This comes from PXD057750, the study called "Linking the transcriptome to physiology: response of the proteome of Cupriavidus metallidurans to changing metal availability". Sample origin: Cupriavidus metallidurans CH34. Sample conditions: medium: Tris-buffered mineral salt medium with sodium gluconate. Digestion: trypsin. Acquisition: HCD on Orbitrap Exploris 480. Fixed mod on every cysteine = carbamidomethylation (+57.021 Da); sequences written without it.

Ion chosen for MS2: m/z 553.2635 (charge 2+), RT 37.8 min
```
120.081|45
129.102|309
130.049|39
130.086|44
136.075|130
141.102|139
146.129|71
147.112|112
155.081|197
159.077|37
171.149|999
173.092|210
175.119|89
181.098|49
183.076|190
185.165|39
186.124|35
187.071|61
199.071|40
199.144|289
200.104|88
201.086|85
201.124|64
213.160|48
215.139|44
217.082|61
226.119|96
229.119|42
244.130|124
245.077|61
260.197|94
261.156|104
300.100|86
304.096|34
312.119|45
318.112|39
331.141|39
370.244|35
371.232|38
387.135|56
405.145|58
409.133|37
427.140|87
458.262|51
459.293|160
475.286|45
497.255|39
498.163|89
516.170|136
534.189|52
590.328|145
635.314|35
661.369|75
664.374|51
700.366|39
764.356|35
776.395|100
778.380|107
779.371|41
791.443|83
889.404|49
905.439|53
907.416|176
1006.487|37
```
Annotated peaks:
129.102	y1-18
130.086	y1-17
147.112	y1
173.092	a2
183.076	b2-18
201.086	b2
260.197	y2
312.119	b3-18
318.112	internal-DAM
331.141	internal-MAQ
370.244	y3-18
371.232	y3-17
427.140	b4-18
459.293	y4
590.328	y5
661.369	y6
776.395	y7
905.439	y8
Putative IDs:
1. EAEDAMAQLK: 99%
Elemental formula: C45H76N12O18S | Calculated monoisotopic mass: 1104.5121 Da | Mass error: +0.3 ppm | Source protein: LysR-type transcriptional regulator (cbbR3, Q1LF46) | Precursor neutral mass: 1104.512 Da | Order not shown by the fragments: E1-A2, A7-Q8